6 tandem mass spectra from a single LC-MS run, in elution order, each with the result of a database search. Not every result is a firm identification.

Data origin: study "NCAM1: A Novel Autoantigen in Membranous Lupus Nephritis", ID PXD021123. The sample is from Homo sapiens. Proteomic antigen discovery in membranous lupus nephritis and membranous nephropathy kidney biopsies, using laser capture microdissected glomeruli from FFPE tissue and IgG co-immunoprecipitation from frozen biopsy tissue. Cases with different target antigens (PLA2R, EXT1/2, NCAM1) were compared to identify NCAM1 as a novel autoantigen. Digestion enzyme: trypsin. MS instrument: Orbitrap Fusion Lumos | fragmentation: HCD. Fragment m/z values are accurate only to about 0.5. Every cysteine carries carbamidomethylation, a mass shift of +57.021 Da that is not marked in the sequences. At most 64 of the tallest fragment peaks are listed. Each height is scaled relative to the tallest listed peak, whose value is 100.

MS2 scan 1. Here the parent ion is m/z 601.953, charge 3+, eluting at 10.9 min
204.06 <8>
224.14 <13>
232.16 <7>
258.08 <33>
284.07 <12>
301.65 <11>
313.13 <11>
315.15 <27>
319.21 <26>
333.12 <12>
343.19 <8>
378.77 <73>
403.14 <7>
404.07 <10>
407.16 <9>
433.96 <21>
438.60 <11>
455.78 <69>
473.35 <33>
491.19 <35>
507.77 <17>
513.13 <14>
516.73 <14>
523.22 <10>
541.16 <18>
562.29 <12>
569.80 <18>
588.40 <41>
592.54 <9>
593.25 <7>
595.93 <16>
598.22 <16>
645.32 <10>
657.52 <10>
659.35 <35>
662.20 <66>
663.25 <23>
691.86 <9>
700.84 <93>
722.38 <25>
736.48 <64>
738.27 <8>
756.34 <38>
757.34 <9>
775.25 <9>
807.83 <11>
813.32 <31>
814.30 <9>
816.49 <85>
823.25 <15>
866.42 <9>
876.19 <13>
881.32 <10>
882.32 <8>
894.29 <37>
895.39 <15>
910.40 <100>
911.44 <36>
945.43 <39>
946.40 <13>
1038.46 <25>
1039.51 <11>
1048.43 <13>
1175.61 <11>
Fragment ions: no assignments
Interpretation: unidentified

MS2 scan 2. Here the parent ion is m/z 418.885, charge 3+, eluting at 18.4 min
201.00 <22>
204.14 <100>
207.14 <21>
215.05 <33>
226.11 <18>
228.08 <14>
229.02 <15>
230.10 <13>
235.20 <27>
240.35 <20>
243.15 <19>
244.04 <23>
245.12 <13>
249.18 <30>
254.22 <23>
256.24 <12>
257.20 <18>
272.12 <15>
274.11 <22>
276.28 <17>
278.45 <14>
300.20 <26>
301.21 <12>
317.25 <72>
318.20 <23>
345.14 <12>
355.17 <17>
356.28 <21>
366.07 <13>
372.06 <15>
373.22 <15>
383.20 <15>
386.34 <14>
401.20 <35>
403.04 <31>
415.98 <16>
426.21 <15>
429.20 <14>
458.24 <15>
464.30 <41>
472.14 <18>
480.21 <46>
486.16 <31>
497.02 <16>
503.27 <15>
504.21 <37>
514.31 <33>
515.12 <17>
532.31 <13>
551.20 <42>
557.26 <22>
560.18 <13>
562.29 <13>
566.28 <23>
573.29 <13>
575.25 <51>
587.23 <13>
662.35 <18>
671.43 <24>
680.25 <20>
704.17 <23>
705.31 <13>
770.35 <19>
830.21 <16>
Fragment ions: 204.14 y2 +GK; 317.25 y3 +L; 480.21 y4 +Y; 551.20 y5 +A; 276.28 y5^2; 680.25 y6 +E; 562.29 y10^2; 274.11 b2 +MK[+14.0157]; 403.04 b3 +E; 504.21 b4 +T; 575.25 b5 +A; 704.17 b6 +E; 486.16 b4-H2O; 705.31 b6 isotope
Interpretation: MK[+14.0157]ETAEAYLGK, probability 85%
Chemical formula: C55H91N13O18S
Calculated monoisotopic mass: 1253.6326 Da
Share of listed intensity explained: 35%
Cleavages seen: 9 of 10
Protein match: Endoplasmic reticulum chaperone BiP (HSPA5, P11021)

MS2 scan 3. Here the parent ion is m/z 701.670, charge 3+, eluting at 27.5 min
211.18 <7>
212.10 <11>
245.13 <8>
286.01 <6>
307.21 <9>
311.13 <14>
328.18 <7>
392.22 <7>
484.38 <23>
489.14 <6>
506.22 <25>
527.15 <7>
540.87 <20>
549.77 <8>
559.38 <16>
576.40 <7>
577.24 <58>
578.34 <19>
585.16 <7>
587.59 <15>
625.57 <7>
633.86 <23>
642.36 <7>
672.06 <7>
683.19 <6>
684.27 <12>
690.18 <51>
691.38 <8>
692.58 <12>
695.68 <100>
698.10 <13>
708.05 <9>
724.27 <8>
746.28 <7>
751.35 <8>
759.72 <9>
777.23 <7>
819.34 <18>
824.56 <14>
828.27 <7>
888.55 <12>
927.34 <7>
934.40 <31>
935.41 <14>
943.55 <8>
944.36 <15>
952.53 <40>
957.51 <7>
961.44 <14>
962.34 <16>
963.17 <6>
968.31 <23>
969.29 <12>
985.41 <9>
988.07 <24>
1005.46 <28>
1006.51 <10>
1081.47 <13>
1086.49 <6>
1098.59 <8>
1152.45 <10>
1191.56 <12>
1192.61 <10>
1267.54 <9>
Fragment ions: no assignments
Interpretation: not identified

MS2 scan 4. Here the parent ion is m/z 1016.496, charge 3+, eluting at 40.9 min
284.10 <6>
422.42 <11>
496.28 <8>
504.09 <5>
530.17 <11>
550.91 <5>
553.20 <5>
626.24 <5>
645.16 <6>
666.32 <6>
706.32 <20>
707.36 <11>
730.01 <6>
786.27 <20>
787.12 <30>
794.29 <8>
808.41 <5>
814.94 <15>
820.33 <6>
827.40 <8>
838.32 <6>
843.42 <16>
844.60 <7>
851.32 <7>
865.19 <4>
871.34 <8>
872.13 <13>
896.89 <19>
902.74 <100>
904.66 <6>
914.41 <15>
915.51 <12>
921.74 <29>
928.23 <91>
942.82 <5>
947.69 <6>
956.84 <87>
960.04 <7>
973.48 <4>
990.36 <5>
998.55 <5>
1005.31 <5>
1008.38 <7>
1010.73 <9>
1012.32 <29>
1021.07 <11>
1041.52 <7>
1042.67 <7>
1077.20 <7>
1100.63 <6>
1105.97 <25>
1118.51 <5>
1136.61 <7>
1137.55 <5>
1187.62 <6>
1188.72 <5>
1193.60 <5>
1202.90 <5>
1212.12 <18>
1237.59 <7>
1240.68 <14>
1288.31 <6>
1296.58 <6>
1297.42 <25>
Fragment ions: 706.32 y6; 843.42 y7 +H; 422.42 y7^2; 914.41 y8 +A; 1100.63 y10 +SV; 1187.62 y11 +S; 814.94 y16^2; 928.23 y18^2 +P[+15.9949]P[+15.9949]; 956.84 y19^2 +G; 1077.20 y21^2 +LQ; 1105.97 y22^2 +G; 827.40 y25^3 +GPD; 1296.58 y26^2 +P[+15.9949]; 902.74 y27^3 +P[+15.9949]; 626.24 b7; 838.32 b9 +PD; 1008.38 b11 +GL; 1136.61 b12 +Q; 1193.60 b13 +G; 820.33 b9-H2O; 990.36 b11-H2O; 1118.51 b12-H2O; 786.27 y15^2 or b17-H2O^2; 871.34 y17^2 or b19-H2O^2; 921.74 y28^3 or b20-H2O^2; 1010.73 p-H2O^3; 707.36 y6 isotope; 844.60 y7 isotope; 1137.55 b12 isotope; 1188.72 y11 isotope
Interpretation: GLDGP[+15.9949]P[+15.9949]GPDGLQGP[+15.9949]P[+15.9949]GP[+15.9949]P[+15.9949]GTSSVAHGFLITR, probability 65% / GLDGPP[+15.9949]GP[+15.9949]DGLQGP[+15.9949]P[+15.9949]GP[+15.9949]P[+15.9949]GTSSVAHGFLITR, probability 10%

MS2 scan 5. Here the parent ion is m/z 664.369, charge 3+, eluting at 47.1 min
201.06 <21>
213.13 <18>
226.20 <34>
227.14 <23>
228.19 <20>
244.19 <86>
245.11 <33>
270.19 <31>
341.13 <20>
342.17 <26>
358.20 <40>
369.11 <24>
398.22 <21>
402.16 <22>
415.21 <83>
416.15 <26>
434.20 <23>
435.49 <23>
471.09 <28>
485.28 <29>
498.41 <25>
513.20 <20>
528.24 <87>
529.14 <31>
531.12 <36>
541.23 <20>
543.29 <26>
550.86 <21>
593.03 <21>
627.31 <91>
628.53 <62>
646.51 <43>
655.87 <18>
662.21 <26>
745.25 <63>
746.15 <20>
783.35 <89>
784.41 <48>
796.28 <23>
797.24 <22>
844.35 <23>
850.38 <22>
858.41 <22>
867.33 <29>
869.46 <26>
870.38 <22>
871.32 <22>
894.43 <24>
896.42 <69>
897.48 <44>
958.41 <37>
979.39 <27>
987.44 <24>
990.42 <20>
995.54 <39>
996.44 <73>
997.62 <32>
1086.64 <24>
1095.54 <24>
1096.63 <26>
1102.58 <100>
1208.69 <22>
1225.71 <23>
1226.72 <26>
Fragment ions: 244.19 y2 +PK; 358.20 y3 +N; 415.21 y4 +G; 528.24 y5 +L; 627.31 y6 +V; 783.35 y7 +K[+27.9949]; 896.42 y8 +L; 995.54 y9 +V; 498.41 y9^2; 655.87 y12^2 +NAE; 471.09 y13^3 +T; 796.28 b8; 867.33 b9 +A; 434.20 b9^2; 996.44 b10 +E; 1095.54 b11 +V; 1208.69 b12 +L; 341.13 y3-NH3; 850.38 b9-NH3; 979.39 b10-NH3; 342.17 a4; 416.15 y4 isotope; 529.14 y5 isotope; 784.41 y7 isotope; 897.48 y8 isotope; 997.62 b10 isotope
Interpretation: ALGQNPTNAEVLK[+27.9949]VLGNPK, probability 90%
Chemical formula: C87H147N25O28
Calculated monoisotopic mass: 1990.0847 Da
Share of listed intensity explained: 51%
Cleavages seen: 12 of 18

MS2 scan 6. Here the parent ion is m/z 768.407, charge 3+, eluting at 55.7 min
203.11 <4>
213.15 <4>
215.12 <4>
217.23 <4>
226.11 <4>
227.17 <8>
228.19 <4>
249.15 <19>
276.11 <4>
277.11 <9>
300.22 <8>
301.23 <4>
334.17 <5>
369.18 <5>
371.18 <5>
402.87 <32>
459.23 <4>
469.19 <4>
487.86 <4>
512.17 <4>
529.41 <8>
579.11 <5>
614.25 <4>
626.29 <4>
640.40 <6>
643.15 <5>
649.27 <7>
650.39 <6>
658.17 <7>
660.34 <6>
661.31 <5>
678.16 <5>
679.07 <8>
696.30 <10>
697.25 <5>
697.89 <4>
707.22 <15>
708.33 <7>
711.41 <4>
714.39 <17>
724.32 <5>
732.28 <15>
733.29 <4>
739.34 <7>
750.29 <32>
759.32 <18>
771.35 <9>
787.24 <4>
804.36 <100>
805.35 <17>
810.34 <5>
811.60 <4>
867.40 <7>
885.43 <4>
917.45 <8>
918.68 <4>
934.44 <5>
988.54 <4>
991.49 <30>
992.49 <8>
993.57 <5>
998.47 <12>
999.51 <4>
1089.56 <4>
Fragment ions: no assignments
Interpretation: not identified